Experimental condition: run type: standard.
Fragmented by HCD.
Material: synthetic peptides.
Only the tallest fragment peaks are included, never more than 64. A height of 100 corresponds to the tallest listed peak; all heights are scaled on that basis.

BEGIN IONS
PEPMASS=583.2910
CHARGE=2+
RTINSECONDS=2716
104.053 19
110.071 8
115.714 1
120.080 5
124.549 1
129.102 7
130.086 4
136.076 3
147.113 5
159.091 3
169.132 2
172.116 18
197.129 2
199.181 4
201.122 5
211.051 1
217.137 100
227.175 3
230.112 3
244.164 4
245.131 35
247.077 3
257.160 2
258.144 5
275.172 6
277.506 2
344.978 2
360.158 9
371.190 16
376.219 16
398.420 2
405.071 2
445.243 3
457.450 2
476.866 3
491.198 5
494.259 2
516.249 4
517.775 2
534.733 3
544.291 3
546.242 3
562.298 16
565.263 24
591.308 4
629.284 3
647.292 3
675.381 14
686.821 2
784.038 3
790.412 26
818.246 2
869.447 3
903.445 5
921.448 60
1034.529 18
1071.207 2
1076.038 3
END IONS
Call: MLMDIWTQK
Est. probability: 99%
PTMs: none; Theoretical neutral mass: 1164.5671 Da; Precursor mass error: +0.3 ppm; Intensity explained: 71%; Bonds covered: 8 of 8
Explained peaks: [(147.113, "y1"), (275.172, "y2"), (376.219, "y3"), (562.298, "y4"), (675.381, "y5"), (790.412, "y6"), (921.448, "y7"), (1034.529, "y8"), (517.775, "y8++"), (245.131, "b2"), (491.198, "b4"), (129.102, "y1-H2O"), (130.086, "y1-NH3"), (257.160, "y2-H2O"), (258.144, "y2-NH3"), (544.291, "y4-H2O"), (903.445, "y7-H2O"), (217.137, "a2"), (230.112, "internal-TQ"), (247.077, "internal-MD"), (360.158, "internal-LMD"), (104.053, "immonium M"), (159.091, "immonium W")]